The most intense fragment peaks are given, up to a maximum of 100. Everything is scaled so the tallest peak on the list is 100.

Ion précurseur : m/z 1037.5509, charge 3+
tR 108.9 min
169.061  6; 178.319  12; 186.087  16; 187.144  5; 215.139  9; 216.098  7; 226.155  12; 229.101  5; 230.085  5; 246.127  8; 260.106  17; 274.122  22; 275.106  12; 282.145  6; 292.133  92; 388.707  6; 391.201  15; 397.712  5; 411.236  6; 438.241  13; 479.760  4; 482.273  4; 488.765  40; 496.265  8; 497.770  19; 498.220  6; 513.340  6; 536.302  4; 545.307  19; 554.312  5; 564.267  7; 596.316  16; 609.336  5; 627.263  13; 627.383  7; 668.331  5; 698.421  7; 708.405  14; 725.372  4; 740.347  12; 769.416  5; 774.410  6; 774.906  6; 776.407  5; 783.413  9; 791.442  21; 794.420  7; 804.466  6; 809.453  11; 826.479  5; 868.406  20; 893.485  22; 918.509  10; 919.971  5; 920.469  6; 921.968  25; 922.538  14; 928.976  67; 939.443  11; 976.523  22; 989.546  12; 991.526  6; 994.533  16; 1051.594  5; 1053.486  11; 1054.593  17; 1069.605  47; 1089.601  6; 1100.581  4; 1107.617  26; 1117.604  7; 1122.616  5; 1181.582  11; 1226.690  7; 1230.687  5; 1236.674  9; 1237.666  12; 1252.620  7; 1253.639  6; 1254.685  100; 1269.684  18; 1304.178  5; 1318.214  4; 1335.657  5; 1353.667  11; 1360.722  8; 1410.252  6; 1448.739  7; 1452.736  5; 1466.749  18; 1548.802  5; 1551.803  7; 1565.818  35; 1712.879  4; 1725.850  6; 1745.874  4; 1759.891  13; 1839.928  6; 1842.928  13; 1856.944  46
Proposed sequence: GQPKANPTVTLFPPSSEELQANKATLVC[Carbamidomethyl]L
Reliability: near certain, 99%
PTMs: carbamidomethylation on C28
Formula: C137H224N36O44S
Precursor error: +6.1 ppm
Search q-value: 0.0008
Measured neutral mass: 3109.631 Da
Order not fixed by the main ion series: G1-Q2, P3-K4, P7-T8, P14-E18, K23-T25, C28-L29
Peaks accounted for: 292.133 y2 | 391.201 y3 | 804.466 y7 | 918.509 y8 | 989.546 y9 | 1117.604 y10 | 1230.687 y11 | 1759.891 y16 | 1856.944 y17 | 928.976 y17++ | 186.087 b2 | 411.236 b4 | 482.273 b5 | 596.316 b6 | 794.420 b8 | 397.712 b8++ | 893.485 b9 | 994.533 b10 | 497.770 b10++ | 1107.617 b11 | 554.312 b11++ | 1254.685 b12 | 1304.178 b25++ | 1360.722 b26++ | 1410.252 b27++ | 274.122 y2-H2O | 1100.581 y10-NH3 | 1839.928 y17-NH3 | 919.971 y17-H2O++ | 920.469 y17-NH3++ | 169.061 b2-NH3 | 776.407 b8-H2O | 388.707 b8-H2O++ | 438.241 b9-H2O++ | 976.523 b10-H2O | 488.765 b10-H2O++ | 1089.601 b11-H2O | 545.307 b11-H2O++ | 1236.674 b12-H2O | 1237.666 b12-NH3 | 1226.690 a12 | 187.144 int(TL-CO) | 215.139 int(TL) | 226.155 int(PK) | 260.106 int(VC[Carbamidomethyl]) | 282.145 int(PPS) | 498.220 int(PPSSE) | 609.336 int(PKANPT) | 627.263 int(PPSSEE)

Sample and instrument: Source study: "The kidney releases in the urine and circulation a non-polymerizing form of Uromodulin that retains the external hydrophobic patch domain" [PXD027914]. Organism(s): Homo sapiens. Experimental condition: method: Orbitrap Fusion Lumos, chymotrypsin digest, EThcD. The proteins were cleaved with chymotrypsin. Fragmentation technique: HCD.